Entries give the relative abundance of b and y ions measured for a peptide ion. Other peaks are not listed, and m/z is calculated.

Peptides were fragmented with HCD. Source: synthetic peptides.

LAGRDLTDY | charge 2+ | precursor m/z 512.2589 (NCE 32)
182.08 / 8501 y1;
185.13 / 1899 b2;
297.11 / 3799 y2;
313.68 / 100 b6^2;
398.16 / 300 y3;
398.25 / 500 b4;
421.72 / 400 b8^2;
513.28 / 2200 b5;
626.36 / 2200 b6;
727.41 / 3899 b7;
839.39 / 6699 y7;
842.44 / 10000 b8;
910.43 / 6899 y8

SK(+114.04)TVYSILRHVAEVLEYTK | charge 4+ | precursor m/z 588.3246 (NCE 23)
327.18 / 1801 y5^2;
330.18 / 2300 b2;
376.71 / 1700 y6^2;
411.22 / 1899 y3;
466.93 / 4600 b11^3;
476.75 / 800 y8^2;
490.61 / 10000 b12^3;
526.29 / 1500 y9^2;
530.29 / 1899 b4;
533.63 / 8398 b13^3;
540.27 / 4900 y4;
553.31 / 2200 y14^3;
566.65 / 6602 b14^3;
604.34 / 2300 b15^3;
607.67 / 2800 y15^3;
640.69 / 1700 y16^3;
647.36 / 2700 b16^3;
650.36 / 6499 b10^2;
653.35 / 7798 y5;
672.87 / 1200 y11^2;
674.37 / 9302 y17^3;
699.90 / 2300 b11^2;
729.41 / 3999 y12^2;
735.41 / 2800 b12^2;
752.42 / 4600 y6;
785.95 / 900 y13^2;
799.94 / 4800 b13^2;
829.47 / 3201 y14^2;
849.47 / 2600 b14^2;
881.46 / 7798 y7;
911.00 / 1899 y15^2;
952.50 / 2400 y8;
970.53 / 1000 b16^2

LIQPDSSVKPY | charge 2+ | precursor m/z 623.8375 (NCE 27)
182.08 / 500 y1;
227.18 / 3301 b2;
279.13 / 3701 y2;
355.23 / 3601 b3;
407.23 / 2000 y3;
446.72 / 600 y8^2;
506.30 / 400 y4;
510.75 / 700 y9^2;
593.33 / 600 y5;
680.36 / 900 y6;
795.39 / 500 y7;
840.45 / 200 b8;
892.44 / 10000 y8;
1020.50 / 900 y9

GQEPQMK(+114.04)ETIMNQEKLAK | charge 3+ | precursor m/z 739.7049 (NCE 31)
147.11 / 1300 y1;
186.09 / 10000 b2;
218.15 / 1100 y2;
315.13 / 2600 b3;
331.23 / 1300 y3;
415.74 / 400 y7^2;
459.33 / 1100 y4;
481.26 / 800 y8^2;
588.37 / 700 y5;
671.28 / 400 b6;
716.43 / 800 y6;
773.92 / 1000 y12^2;
830.47 / 2600 y7;
839.44 / 1200 y13^2;
903.47 / 400 y14^2;
951.99 / 7402 y15^2;
961.51 / 3401 y8;
1016.51 / 500 y16^2;
1074.60 / 800 y9;
1175.65 / 1000 y10;
1304.69 / 700 y11;
1546.83 / 300 y12;
1677.87 / 200 y13

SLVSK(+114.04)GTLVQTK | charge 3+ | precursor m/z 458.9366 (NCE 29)
147.11 / 1500 y1;
201.12 / 8301 b2;
238.15 / 200 y4^2;
248.16 / 3101 y2;
294.69 / 300 y5^2;
300.19 / 700 b3;
376.22 / 3201 y3;
394.22 / 100 b7^2;
475.29 / 5098 y4;
494.79 / 3701 y8^2;
538.31 / 6201 y9^2;
587.84 / 3799 y10^2;
588.37 / 4299 y5;
629.36 / 100 b5;
644.39 / 200 y11^2;
686.38 / 200 b6;
689.42 / 1600 y6;
746.44 / 10000 y7;
787.43 / 200 b7;
900.51 / 100 b8;
988.58 / 800 y8;
1075.61 / 700 y9

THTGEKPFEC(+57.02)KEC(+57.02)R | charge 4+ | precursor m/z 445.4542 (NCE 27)
175.12 / 500 y1;
239.11 / 5298 b2;
335.15 / 1899 y2;
340.16 / 700 b3;
375.83 / 5498 y8^3;
376.66 / 2800 y5^2;
397.18 / 400 b4;
418.53 / 500 y9^3;
439.21 / 300 b11^3;
449.72 / 200 b8^2;
464.19 / 2200 y3;
480.55 / 1700 y11^3;
514.23 / 8301 y12^3;
514.72 / 2900 y7^2;
526.23 / 1600 b5;
559.92 / 900 y13^3;
563.24 / 10000 y8^2;
592.29 / 800 y4;
594.26 / 300 b10^2;
627.29 / 700 y9^2;
654.32 / 400 b6;
658.31 / 200 b11^2;
691.81 / 400 y10^2;
720.32 / 1000 y11^2;
752.32 / 700 y5;
770.85 / 200 y12^2;
881.36 / 700 y6;
1028.43 / 300 y7;
1125.48 / 200 y8

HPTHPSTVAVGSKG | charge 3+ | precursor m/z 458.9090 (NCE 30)
204.13 / 4399 y2;
235.12 / 4900 b2;
237.12 / 1100 b4^2;
291.17 / 1500 y3;
329.16 / 4399 b6^2;
336.17 / 1400 b3;
348.19 / 4800 y4;
379.68 / 3999 b7^2;
429.22 / 7700 b8^2;
447.26 / 5698 y5;
451.75 / 6499 y10^2;
464.74 / 10000 b9^2;
473.23 / 7798 b4;
518.29 / 7500 y6;
542.78 / 1700 b11^2;
617.36 / 2300 y7;
619.33 / 5400 y13^2;
718.41 / 3999 y8;
805.44 / 3799 y9;
902.49 / 4299 y10;
928.46 / 2300 b9

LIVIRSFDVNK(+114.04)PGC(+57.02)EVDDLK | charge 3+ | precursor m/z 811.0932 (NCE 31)
147.11 / 800 y1;
227.18 / 1100 b2;
260.20 / 1500 y2;
375.22 / 500 y3;
490.25 / 600 y4;
516.74 / 1899 y9^2;
589.32 / 700 y5;
595.43 / 500 b5;
637.81 / 300 y10^2;
700.41 / 1200 b11^2;
718.36 / 900 y6;
878.39 / 400 y7;
935.41 / 1600 y8;
944.56 / 2800 b8;
1032.47 / 10000 y9;
1043.62 / 1400 b9;
1053.52 / 600 y17^2;
1103.05 / 1000 y18^2;
1157.67 / 2400 b10;
1399.81 / 1000 b11

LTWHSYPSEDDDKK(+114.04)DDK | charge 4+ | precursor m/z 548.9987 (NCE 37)
147.11 / 6001 y1;
189.09 / 1200 y3^2;
215.14 / 2100 b2;
262.14 / 7598 y2;
374.20 / 700 y5^2;
377.17 / 2100 y3;
431.72 / 2200 y6^2;
489.23 / 1700 y7^2;
538.28 / 600 b4;
546.74 / 1700 y8^2;
598.26 / 2000 y14^3;
611.27 / 1700 y9^2;
619.30 / 4900 y4;
625.31 / 1200 b5;
654.78 / 4800 y10^2;
703.31 / 10000 y11^2;
747.40 / 2900 y5;
784.84 / 1100 y12^2;
828.36 / 1000 y13^2;
862.43 / 2400 y6;
977.45 / 2200 y7;
1092.48 / 2000 y8;
1221.52 / 1500 y9;
1308.56 / 1801 y10;
1405.61 / 1600 y11

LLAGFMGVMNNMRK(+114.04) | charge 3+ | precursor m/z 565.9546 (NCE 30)
227.18 / 6499 b2;
261.16 / 1801 y1;
298.21 / 800 b3;
417.26 / 1300 y2;
502.30 / 1200 b5;
532.26 / 800 y8^2;
548.30 / 1899 y3;
597.78 / 1100 y9^2;
662.34 / 4099 y4;
671.31 / 900 y10^2;
690.36 / 1200 b7;
735.34 / 2400 y12^2;
776.38 / 7202 y5;
907.42 / 10000 y6;
1006.49 / 1801 y7;
1063.51 / 6299 y8;
1194.55 / 1100 y9